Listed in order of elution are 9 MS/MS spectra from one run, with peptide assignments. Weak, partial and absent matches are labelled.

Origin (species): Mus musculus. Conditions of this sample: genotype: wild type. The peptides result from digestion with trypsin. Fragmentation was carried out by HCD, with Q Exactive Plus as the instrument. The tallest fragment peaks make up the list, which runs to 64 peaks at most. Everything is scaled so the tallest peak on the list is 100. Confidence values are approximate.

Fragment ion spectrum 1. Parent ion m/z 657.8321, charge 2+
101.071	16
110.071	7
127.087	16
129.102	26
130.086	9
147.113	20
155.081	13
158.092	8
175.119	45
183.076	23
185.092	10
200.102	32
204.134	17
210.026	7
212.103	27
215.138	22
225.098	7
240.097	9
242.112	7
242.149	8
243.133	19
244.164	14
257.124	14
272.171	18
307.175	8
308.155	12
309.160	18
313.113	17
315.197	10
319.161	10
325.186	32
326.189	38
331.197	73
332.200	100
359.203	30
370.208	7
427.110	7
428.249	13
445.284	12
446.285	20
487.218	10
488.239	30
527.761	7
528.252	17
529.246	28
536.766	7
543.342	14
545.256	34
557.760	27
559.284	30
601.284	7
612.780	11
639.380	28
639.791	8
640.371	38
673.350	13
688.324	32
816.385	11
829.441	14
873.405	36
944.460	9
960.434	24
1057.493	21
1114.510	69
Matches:
  IEQDGVKPED(cam)K	very low, 35%
Assignments: immonium Q = 101.07, y1-H2O = 129.10, y1-NH3 = 130.09, y1 = 147.11, a2 = 215.14, b2 = 243.13, y2 = 319.16, y9-H2O 2+ = 527.76, y9-NH3 2+ = 528.25, y9 2+ = 536.77, y4 = 545.26, y10 2+ = 601.28, y5 = 673.35, y7 = 829.44, y8 = 944.46

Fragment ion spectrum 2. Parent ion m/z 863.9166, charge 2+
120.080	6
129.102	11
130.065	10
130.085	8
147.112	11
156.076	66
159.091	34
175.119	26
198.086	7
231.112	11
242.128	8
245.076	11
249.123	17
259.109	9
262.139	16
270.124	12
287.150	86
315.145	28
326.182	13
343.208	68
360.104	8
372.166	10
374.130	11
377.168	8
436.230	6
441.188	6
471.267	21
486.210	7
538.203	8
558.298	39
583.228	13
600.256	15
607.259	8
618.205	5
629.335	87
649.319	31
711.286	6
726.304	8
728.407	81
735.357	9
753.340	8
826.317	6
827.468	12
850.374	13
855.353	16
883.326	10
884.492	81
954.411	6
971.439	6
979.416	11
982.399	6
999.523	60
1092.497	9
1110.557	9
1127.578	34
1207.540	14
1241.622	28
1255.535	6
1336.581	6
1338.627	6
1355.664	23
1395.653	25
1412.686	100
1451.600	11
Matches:
  (cam)-AWGNNQDGVVASQPAR	very low, 25%
Assignments: immonium W = 159.09, y1 = 175.12, a2 = 287.15, b2 = 315.15, y3-NH3 = 326.18, y3 = 343.21, b3 = 372.17, y4 = 471.27, b4 = 486.21, y5 = 558.30, b5-NH3 = 583.23, b5 = 600.26, y6 = 629.34, b6-NH3 = 711.29, y7 = 728.41, b7-NH3 = 826.32, y8 = 827.47, b8-NH3 = 883.33, y9 = 884.49, b9-NH3 = 982.40, y10 = 999.52, y11-NH3 = 1110.56, y11 = 1127.58, y12 = 1241.62, y13-NH3 = 1338.63, y13 = 1355.66, y14-NH3 = 1395.65, y14 = 1412.69

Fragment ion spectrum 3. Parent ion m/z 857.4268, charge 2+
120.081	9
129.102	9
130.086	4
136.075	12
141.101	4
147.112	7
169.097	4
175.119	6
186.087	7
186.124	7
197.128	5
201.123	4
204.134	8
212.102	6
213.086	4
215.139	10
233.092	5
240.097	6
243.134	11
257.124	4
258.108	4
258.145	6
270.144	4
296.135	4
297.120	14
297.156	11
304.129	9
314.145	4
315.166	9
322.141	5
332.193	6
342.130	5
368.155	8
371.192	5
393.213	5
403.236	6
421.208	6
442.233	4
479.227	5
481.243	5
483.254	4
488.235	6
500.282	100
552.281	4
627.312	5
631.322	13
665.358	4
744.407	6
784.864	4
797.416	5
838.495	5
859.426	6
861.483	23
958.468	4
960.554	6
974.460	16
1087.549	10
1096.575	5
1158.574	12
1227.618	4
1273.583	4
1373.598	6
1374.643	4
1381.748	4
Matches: no peptide assigned

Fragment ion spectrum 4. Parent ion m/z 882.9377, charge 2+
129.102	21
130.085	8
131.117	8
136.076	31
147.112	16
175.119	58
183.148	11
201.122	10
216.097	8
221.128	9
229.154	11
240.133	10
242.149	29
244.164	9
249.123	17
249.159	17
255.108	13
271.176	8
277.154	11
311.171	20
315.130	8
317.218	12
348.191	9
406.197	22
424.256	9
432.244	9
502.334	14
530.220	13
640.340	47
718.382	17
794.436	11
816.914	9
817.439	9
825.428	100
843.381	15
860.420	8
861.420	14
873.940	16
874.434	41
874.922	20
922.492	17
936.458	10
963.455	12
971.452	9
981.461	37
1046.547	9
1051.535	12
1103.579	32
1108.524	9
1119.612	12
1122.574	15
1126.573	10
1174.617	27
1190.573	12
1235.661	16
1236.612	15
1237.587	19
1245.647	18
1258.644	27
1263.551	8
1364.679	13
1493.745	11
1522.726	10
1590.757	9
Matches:
  DREELAQ(deam)QYETILR	very high, 99%
Share of listed intensity explained: 39%
From protein: Synaptic vesicle glycoprotein 2A (Sv2a, Q9JIS5)
Position in protein: 144-157
Taxon: Mus musculus
Residues the ladder does not order: Y9-E10, T11-L13
Assignments: immonium Y = 136.08, y1 = 175.12, b2-NH3 = 255.11, y2-NH3 = 271.18, y4 = 502.33, b4 = 530.22, y6 = 794.44, y13-NH3 2+ = 816.91, y13 2+ = 825.43, b7 = 843.38, precursor-H2O 2+ = 873.94, precursor-NH3 2+ = 874.43, y7 = 922.49, b8 = 971.45, y8 = 1051.54, y9 = 1122.57, y10 = 1235.66, b10 = 1263.55, y12 = 1493.75, b13 = 1590.76

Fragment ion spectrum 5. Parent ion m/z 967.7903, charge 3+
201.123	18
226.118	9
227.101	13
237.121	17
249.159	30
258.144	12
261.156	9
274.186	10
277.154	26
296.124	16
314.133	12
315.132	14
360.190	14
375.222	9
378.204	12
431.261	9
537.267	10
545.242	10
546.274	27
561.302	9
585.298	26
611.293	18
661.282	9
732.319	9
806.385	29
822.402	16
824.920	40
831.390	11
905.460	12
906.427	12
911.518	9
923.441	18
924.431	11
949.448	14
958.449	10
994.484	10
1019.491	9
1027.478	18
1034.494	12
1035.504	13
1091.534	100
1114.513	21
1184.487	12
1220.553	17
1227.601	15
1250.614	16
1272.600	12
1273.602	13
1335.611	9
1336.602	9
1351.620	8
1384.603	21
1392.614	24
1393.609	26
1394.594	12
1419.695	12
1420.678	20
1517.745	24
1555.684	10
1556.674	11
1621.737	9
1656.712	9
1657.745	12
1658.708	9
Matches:
  SIDSNQEPYAHAAPESIPATFEDAVNK	high, 90%
Share of listed intensity explained: 35%
From protein: NAD-dependent malic enzyme, mitochondrial (Me2, Q99KE1)
Position in protein: 357-383
Taxon: Mus musculus
Residues the ladder does not order: S1-I2, D3-A13, E15-I17, F21-D23, A24-V25, N26-K27
Assignments: b2 = 201.12, y2 = 261.16, int PES-H2O = 296.12, int PES = 314.13, y4 = 431.26, y10-H2O 2+ = 537.27, y10 2+ = 546.27, int PYAHAA = 611.29, int PATFED = 661.28, b14-H2O 2+ = 732.32, y7 = 822.40, y8-NH3 = 906.43, y8 = 923.44, y9 = 994.48, y10 = 1091.53, b13 = 1384.60, y13 = 1420.68, y14 = 1517.75

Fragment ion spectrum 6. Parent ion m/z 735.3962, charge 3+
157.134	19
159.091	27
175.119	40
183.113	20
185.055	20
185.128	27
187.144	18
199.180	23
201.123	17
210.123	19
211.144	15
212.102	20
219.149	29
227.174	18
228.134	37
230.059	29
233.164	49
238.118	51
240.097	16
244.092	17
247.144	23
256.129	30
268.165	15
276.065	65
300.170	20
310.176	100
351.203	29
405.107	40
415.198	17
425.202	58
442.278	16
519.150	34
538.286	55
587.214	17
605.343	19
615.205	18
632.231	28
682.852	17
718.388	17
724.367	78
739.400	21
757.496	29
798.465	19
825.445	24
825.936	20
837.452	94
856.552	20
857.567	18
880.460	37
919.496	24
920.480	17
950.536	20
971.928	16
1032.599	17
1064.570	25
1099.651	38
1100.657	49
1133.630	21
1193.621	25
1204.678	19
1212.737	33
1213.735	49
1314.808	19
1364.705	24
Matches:
  LAEQIATLC(cam)ATLK(cam)EYPAVR	low, 60%
  LAEQIATLC(cam)ATLKE(cam)YPAVR	very low, 15%
Positional isomers that this scan does not fully resolve.
Assignments (top candidate): a2 = 157.13, y1 = 175.12, b2 = 185.13, int PAV = 268.17, b4-NH3 = 425.20, y4 = 442.28, b5-NH3 = 538.29, y5 = 605.34, y11 2+ = 682.85, y12 2+ = 739.40, y14 2+ = 825.45, y7 = 919.50, y8 = 1032.60, y9 = 1133.63, y10 = 1204.68, y11 = 1364.71

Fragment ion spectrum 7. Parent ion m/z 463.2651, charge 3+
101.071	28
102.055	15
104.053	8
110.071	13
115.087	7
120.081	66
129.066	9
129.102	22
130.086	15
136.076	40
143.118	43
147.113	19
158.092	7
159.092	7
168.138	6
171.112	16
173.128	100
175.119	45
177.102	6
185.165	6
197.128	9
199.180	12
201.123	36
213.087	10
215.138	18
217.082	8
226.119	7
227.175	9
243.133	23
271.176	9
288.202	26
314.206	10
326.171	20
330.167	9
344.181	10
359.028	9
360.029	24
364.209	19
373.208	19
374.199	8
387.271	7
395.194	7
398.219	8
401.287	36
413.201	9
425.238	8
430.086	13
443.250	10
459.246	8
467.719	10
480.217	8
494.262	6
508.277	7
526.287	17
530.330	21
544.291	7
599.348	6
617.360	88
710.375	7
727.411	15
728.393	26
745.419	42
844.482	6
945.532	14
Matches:
  SLIETVQSEIIR	very high, 99%
Share of listed intensity explained: 62%
From protein: Mitochondrial outer membrane protein SLC25A46 (Slc25a46, Q9CQS4)
Position in protein: 220-231
Taxon: Mus musculus
Residues the ladder does not order: S1-L2
Assignments: immonium Q = 101.07, immonium E = 102.06, y1-NH3 = 158.09, a2 = 173.13, y1 = 175.12, int LI-CO = 199.18, b2 = 201.12, int IE-CO = 215.14, int SE = 217.08, int LI = 227.18, int IE = 243.13, y2-NH3 = 271.18, y2 = 288.20, b3 = 314.21, int IET-H2O = 326.17, int ETV = 330.17, int IET = 344.18, y6-H2O 2+ = 364.21, y6 2+ = 373.21, y3 = 401.29, b4-H2O = 425.24, b4 = 443.25, b5-H2O = 526.29, y4 = 530.33, b5 = 544.29, y5-H2O = 599.35, y5 = 617.36, y6-H2O = 727.41, y6-NH3 = 728.39, y6 = 745.42, y7 = 844.48, y8 = 945.53

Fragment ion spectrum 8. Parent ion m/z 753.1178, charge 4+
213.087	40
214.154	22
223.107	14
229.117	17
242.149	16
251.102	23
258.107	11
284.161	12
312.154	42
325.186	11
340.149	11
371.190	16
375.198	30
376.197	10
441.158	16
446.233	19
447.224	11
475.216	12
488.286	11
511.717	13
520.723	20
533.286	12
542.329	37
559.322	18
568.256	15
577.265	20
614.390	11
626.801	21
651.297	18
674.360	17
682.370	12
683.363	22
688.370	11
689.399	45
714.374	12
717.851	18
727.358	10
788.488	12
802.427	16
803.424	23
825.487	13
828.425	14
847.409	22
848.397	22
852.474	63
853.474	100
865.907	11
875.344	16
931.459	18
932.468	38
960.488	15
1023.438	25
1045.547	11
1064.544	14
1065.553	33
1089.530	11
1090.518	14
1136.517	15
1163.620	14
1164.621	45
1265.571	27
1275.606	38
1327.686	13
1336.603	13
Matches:
  EASHYSIHDIVLSYN(deam)TSDSTVFPGAVAK	low, 60%
Assignments: b9-H2O 2+ = 511.72, b9 2+ = 520.72, y6 = 542.33, b10-H2O 2+ = 568.26, b10 2+ = 577.27, b11 2+ = 626.80, y7 = 689.40, b13-H2O 2+ = 717.85, b15 2+ = 865.91

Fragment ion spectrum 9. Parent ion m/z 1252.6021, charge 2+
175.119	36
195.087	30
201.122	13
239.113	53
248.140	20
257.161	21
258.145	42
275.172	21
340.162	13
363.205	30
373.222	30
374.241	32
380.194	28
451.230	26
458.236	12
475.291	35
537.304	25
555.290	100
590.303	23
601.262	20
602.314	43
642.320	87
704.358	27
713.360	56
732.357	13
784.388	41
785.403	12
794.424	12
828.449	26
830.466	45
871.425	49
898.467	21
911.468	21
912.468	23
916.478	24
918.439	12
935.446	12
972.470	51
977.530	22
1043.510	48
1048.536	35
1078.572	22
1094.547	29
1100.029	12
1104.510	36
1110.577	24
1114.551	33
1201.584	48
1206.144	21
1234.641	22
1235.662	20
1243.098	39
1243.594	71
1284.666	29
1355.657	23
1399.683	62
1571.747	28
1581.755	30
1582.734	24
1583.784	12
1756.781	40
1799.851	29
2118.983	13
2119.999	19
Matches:
  EWSGLLEELARN(deam)GDIDNDTVQK picked at isotope +1	moderate, 80%
Assignments: y2-H2O = 257.16, y2-NH3 = 258.15, y2 = 275.17, y3 = 374.24, y4 = 475.29, y5 = 590.30, y11-H2O 2+ = 601.26, y6 = 704.36, y20 2+ = 1094.55, y10 = 1104.51, precursor-H2O 2+ = 1243.10, precursor-NH3 2+ = 1243.59, b11 = 1284.67, b12 = 1399.68, b14 = 1571.75, b16 = 1799.85